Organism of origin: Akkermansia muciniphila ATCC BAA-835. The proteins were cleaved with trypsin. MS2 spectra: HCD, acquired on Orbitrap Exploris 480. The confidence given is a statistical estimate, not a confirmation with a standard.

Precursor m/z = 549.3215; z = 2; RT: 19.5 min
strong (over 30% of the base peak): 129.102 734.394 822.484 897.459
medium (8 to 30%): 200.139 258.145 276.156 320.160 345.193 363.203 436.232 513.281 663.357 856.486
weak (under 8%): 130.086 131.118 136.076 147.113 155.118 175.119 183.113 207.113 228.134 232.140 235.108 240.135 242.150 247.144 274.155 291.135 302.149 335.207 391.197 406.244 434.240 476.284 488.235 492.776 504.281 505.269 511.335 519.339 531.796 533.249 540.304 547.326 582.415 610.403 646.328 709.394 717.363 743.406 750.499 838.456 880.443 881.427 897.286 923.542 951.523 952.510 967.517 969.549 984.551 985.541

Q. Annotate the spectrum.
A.
ion	m/z
y1	147.113
y2	276.156
y4	488.235
y6	743.406
y7	856.486
y8	984.551
y8^2+	492.776
b2	242.150
b4	511.335
b5	610.403
b7	822.484
b8	951.523
y1-H2O	129.102
y1-NH3	130.086
y2-H2O	258.145
y6-H2O^2+	363.203
y8-NH3	967.517

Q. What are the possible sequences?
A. IQLRVPDEK, probability 0.99
Another precursor seems to contribute: AKYAINGFGR/2 at m/z 548.80, with y1 175.119, b2 200.139, y2 232.140, b4 434.240, y4 436.232, b5 547.326, y6 663.357, y7 734.394, y8 897.459